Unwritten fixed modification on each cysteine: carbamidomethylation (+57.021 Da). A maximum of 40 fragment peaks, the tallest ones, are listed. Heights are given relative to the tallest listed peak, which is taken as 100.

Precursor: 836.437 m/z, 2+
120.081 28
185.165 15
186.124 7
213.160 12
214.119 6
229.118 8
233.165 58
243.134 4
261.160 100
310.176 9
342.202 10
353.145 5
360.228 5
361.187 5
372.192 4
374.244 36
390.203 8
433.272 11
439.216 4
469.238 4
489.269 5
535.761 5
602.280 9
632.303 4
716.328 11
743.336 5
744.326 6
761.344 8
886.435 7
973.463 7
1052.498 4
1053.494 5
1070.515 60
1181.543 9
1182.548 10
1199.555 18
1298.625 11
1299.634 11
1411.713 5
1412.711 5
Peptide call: LFLVEPSGLNYEYK - 99%
Formula: C80H118N16O23 | Calculated monoisotopic mass: 1670.8556 Da | Cleavages seen: 10 of 13 | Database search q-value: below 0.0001 | Precursor neutral mass: 1670.859 Da
What each peak is: 120.081 = imm(F); 185.165 = int(LV-CO); 213.160 = int(LV); 229.118 = int(VE); 233.165 = a2; 261.160 = b2; 310.176 = y2; 342.202 = int(LVE); 360.228 = int(FLV); 374.244 = b3; 439.216 = y3; 469.238 = int(PSGLN); 489.269 = int(FLVE); 535.761 = y9++; 602.280 = y4; 632.303 = int(PSGLNY); 716.328 = y5; 886.435 = y7; 973.463 = y8; 1052.498 = y9-H2O; 1053.494 = y9-NH3; 1070.515 = y9; 1181.543 = y10-H2O; 1182.548 = y10-H2O M+1; 1199.555 = y10; 1298.625 = y11; 1299.634 = y11 M+1; 1411.713 = y12; 1412.711 = y12 M+1

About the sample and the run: Enzyme: trypsin. Precursors were fragmented using HCD.